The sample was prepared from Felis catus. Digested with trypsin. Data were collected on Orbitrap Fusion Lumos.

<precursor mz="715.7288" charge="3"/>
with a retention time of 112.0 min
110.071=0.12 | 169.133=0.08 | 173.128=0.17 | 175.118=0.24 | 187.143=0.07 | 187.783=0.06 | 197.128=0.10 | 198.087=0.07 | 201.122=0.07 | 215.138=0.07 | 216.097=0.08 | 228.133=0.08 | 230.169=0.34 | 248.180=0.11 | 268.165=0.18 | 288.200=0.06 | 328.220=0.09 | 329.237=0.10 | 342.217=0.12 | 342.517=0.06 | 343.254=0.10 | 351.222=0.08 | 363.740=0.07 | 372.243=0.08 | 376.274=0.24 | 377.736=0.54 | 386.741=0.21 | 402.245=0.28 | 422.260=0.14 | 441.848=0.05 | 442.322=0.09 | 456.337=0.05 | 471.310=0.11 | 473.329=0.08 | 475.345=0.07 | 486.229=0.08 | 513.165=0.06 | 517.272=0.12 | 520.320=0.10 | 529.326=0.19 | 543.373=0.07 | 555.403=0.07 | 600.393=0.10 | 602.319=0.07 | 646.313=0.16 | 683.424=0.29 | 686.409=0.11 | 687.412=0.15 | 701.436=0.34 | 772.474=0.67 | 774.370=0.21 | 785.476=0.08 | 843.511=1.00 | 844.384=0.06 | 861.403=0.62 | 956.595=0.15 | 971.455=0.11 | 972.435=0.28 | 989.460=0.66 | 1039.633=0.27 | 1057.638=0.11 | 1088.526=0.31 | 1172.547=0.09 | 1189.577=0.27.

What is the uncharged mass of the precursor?
Neutral mass = 3 × (m/z − 1.00728) = 2144.165 Da.

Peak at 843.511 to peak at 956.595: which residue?
Gap of 113.084 observed, consistent with residue mass 113.084 for leucine or isoleucine (L/I).

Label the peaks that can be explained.
175.118 is y1 +R | 288.200 is y2 +L | 402.245 is y3 +N | 517.272 is y4 +D | 646.313 is y5 +E | 774.370 is y6 +Q | 861.403 is y7 +S | 989.460 is y8 +Q | 1088.526 is y9 +V | 1189.577 is y10 +T | 329.237 is b1 +(tmt)-V | 442.322 is b2 +L | 543.373 is b3 +T | 600.393 is b4 +G | 701.436 is b5 +T | 772.474 is b6 +A | 843.511 is b7 +A | 956.595 is b8 +L | 1057.638 is b9 +T | 844.384 is y7-17 | 971.455 is y8-18 | 972.435 is y8-17 | 486.229 is y8-18(2+) | 1172.547 is y10-17 | 683.424 is b5-18 | 1039.633 is b9-18 | 173.128 is int. TV-28 | 187.143 is int. LT-28 | 197.128 is int. LT-18 | 198.087 is int. QS-18 | 201.122 is int. TV | 215.138 is int. LT | 216.097 is int. QS | 228.133 is int. VQ | 230.169 is tag ion

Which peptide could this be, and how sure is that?
- (tmt)-VLTGTAALTVQSQEDNLR: 99%

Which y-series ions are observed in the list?
y1, y2, y3, y4, y5, y6, y7, y8, y9 and y10.